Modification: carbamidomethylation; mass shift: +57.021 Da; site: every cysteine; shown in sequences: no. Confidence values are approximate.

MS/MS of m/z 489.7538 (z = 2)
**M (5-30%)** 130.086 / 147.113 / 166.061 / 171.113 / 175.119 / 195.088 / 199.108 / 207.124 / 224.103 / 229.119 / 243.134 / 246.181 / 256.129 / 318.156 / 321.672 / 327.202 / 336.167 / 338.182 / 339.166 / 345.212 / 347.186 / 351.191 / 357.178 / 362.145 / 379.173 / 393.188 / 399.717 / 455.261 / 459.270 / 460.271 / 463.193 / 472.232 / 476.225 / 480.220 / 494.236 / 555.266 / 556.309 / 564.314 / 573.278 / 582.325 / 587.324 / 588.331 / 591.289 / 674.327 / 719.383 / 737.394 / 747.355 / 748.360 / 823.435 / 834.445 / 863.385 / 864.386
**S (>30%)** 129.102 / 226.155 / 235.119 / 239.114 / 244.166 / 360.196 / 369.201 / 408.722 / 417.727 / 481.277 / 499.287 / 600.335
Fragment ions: y1-H2O at 129.102; y1-NH3 at 130.086; y1 at 147.113; TP-CO internal at 171.113; TP internal at 199.108; PH-CO internal at 207.124; b2-H2O at 224.103; y2-H2O at 226.155; PH internal at 235.119; HT internal at 239.114; y2 at 244.166; TPG internal at 256.129; PHT-H2O internal at 318.156; y3-H2O at 327.202; PHT internal at 336.167; y3 at 345.212; TPGT internal at 357.178; y7-H2O^2+ at 360.196; y7^2+ at 369.201; b3 at 379.173; HTPG internal at 393.188; y8-H2O^2+ at 408.722; y8^2+ at 417.727; b4 at 480.220; y5-H2O at 481.277; y5 at 499.287; y6-H2O at 582.325; PHTPGT internal at 591.289; y6 at 600.335; y7-H2O at 719.383; y7 at 737.394; y8 at 834.445
Proposed peptide: [Carbamyl]-TPHTPGTPK
P(correct): 99%
Elemental formula: C42H67N13O14; Theoretical neutral mass: 977.4930 Da; Share of listed intensity explained: 74%; Protein match: Microtubule-associated protein 2 (MAP2, P11137); Protein positions: 1625-1633; Organism: Homo sapiens

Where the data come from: Sample source (organism): Homo sapiens. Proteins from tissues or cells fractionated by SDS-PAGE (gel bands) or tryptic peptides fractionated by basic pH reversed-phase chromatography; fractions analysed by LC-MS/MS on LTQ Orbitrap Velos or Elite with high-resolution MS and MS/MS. Recorded for this sample: clinical group: histologically normal; time: fetal; material: brain; extract: basic reversed-phase peptide fractionation; method: basic reversed-phase fractionation, LTQ Orbitrap Elite; fraction: 05. Protease: trypsin. Fragmentation | HCD.